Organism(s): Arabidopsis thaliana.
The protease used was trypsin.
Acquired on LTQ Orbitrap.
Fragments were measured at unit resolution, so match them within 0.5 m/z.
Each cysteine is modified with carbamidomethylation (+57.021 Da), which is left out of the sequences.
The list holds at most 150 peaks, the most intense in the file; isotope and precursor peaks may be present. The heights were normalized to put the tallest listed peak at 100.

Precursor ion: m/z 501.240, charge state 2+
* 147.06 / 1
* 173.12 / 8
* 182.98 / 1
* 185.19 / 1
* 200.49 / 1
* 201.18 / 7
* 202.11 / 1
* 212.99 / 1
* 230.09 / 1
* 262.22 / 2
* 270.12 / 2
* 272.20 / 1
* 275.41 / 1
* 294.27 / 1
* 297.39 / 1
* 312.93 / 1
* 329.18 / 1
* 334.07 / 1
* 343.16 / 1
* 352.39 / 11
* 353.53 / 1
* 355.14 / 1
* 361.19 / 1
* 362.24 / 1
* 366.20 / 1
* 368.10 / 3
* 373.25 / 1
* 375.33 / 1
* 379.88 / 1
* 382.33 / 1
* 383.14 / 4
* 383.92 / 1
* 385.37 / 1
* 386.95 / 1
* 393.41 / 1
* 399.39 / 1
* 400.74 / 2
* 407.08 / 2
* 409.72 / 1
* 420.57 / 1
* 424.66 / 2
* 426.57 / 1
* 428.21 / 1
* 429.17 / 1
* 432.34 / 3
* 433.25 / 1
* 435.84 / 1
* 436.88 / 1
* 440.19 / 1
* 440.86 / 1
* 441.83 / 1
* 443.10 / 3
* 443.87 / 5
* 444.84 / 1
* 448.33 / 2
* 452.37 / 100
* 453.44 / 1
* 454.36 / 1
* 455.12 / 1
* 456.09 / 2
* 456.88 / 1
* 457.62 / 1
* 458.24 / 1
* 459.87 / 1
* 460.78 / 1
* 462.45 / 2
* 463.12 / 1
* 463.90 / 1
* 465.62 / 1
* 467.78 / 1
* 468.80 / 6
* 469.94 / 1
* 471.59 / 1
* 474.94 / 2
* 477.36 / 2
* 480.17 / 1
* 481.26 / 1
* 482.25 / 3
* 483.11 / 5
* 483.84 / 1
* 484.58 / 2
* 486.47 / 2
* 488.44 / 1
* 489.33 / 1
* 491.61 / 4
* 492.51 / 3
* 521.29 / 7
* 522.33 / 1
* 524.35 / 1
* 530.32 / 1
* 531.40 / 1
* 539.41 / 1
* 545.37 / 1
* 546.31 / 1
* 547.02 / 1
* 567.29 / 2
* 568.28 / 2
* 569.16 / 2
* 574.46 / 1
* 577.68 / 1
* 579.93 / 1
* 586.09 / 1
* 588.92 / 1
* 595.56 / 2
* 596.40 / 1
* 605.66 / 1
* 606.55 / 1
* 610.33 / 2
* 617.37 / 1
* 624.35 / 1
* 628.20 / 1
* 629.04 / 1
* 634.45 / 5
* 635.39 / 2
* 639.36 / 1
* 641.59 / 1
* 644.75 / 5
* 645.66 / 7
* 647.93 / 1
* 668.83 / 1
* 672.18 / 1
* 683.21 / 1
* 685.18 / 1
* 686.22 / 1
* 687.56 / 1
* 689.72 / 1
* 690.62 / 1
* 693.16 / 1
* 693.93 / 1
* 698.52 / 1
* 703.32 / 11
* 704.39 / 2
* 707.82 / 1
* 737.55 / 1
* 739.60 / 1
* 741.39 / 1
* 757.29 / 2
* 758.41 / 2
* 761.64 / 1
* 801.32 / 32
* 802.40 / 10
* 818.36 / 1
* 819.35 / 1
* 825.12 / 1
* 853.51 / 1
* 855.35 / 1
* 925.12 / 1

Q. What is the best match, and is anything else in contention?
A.
1) SLS(ph)LNLM(ox)K | 90%
2) SLS(ph)INLM(ox)K | 10%

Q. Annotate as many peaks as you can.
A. {"173.12": "a2", "201.18": "b2", "352.39": "y6-H3PO4^2+", "368.10": "b3", "383.14": "b4-H3PO4", "407.08": "y3", "452.37": "parent-H3PO4^2+", "521.29": "y4", "522.33": "y4 13C", "567.29": "a5", "610.33": "b6-H3PO4", "634.45": "y5", "635.39": "y5 13C", "703.32": "y6-H3PO4", "704.39": "y6-H3PO4 13C", "801.32": "y6", "802.40": "y6 13C"}

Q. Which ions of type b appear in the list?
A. b2 and b3.

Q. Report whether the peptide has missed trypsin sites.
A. The peptide contains none.